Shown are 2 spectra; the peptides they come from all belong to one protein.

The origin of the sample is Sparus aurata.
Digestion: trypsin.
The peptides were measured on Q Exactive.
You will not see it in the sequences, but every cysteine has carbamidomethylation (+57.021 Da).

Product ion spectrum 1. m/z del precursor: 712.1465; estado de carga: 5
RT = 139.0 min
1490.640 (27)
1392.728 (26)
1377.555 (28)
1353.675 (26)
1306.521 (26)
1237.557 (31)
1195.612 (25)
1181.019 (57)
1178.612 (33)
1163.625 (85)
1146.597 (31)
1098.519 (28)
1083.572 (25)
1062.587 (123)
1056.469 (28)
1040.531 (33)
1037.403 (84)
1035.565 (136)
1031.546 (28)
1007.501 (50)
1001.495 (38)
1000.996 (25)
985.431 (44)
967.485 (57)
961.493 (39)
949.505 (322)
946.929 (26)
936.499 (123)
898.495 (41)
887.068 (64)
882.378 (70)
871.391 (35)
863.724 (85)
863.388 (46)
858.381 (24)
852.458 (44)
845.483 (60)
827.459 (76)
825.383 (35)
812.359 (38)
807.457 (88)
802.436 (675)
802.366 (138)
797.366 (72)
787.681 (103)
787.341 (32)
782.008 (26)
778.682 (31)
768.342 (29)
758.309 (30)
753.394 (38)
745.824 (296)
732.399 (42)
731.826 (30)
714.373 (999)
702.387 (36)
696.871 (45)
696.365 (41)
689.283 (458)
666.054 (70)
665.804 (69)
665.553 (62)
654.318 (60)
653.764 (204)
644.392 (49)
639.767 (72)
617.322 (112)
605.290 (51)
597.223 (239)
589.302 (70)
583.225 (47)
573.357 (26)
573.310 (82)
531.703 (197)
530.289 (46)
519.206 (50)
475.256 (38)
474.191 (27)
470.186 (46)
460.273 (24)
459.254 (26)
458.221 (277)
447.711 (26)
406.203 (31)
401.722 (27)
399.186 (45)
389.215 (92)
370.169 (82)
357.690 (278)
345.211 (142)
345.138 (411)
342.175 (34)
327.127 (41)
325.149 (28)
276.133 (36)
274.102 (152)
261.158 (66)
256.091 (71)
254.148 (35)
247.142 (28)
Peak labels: 345.211 -> y3 +PTK; 459.254 -> y4 +N; 530.289 -> y5 +A; 617.322 -> y6 +S; 714.373 -> y7 +P; 357.690 -> y7++; 827.459 -> y8 +I; 898.495 -> y9 +A; 1083.572 -> y11 +NA; 787.341 -> b6; 474.191 -> b7++ +C; 531.703 -> b8++ +D; 597.223 -> b9++ +M; 1306.521 -> b10 +I; 653.764 -> b10++; 1377.555 -> b11 +A; 689.283 -> b11++; 1490.640 -> b12 +L; 745.824 -> b12++; 802.366 -> b13++ +L; 882.378 -> b14++ +C; 1181.019 -> b19++; 787.681 -> b19+++; 1237.557 -> b20++ +L; 863.388 -> b21+++ +N; 887.068 -> b22+++ +A; 696.365 -> y7-H2O; 370.169 -> internal-PSAN; 470.186 -> internal-PENE; 863.724 -> b21+++ isotope
Matches:
1) DRYNTHCDMIALLCKPENELNAAIPSANPTK, probability 99%

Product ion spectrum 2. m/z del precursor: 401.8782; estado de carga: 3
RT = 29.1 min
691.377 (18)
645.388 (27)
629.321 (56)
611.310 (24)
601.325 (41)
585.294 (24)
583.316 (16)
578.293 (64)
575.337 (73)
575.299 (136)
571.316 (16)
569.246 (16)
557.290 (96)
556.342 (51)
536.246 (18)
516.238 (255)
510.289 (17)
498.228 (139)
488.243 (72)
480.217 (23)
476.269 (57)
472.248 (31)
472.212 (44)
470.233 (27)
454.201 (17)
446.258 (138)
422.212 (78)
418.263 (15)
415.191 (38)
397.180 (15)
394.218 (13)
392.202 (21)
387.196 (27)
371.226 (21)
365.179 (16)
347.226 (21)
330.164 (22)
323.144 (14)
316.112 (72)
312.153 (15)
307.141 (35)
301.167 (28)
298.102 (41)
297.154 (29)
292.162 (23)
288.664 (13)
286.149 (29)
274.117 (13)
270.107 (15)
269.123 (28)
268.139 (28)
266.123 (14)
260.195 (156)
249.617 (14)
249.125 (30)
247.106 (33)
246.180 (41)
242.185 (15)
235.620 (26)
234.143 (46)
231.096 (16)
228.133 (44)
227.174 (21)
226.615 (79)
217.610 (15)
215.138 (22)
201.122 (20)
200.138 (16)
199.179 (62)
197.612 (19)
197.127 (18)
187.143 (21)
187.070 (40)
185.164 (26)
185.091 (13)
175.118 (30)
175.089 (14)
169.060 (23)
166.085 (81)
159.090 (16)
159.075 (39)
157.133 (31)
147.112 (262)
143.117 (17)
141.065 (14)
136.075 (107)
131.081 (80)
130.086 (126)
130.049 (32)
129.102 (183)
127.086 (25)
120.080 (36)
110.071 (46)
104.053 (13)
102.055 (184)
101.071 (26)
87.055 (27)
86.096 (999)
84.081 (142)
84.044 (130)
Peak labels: 147.112 -> y1 +K; 260.195 -> y2 +I; 446.258 -> y4 +GE; 575.299 -> y5 +E; 286.149 -> b2 +ER; 415.191 -> b3 +E; 516.238 -> b4 +T; 629.321 -> b5 +L; 129.102 -> y1-H2O; 130.086 -> y1-NH3; 242.185 -> y2-H2O; 371.226 -> y3-H2O; 557.290 -> y5-H2O; 268.139 -> b2-H2O; 269.123 -> b2-NH3; 397.180 -> b3-H2O; 498.228 -> b4-H2O; 249.617 -> b4-H2O++; 611.310 -> b5-H2O; 102.055 -> a1; 387.196 -> a3; 488.243 -> a4; 601.325 -> a5; 159.075 -> internal-EG-CO; 169.060 -> internal-EG-H2O; 187.070 -> internal-EG; 187.143 -> internal-TL-CO; 197.127 -> internal-TL-H2O; 215.138 -> internal-TL; 231.096 -> internal-ET; 298.102 -> internal-EGE-H2O; 316.112 -> internal-EGE; 84.044 -> immonium E-H2O; 84.081 -> immonium K-NH3; 86.096 -> immonium L/I
Matches:
1) ERETLEGEIK, probability 99%

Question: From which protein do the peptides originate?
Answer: Programmed cell death 6-interacting protein (pdcd6ip, A0A671U1Q6).

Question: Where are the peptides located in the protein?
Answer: DRYNTHCDMIALLCKPENELNAAIPSANPTK (510-540), ERETLEGEIK (564-573).

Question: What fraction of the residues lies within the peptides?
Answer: They cover 4% of the protein, 41 of its 935 residues.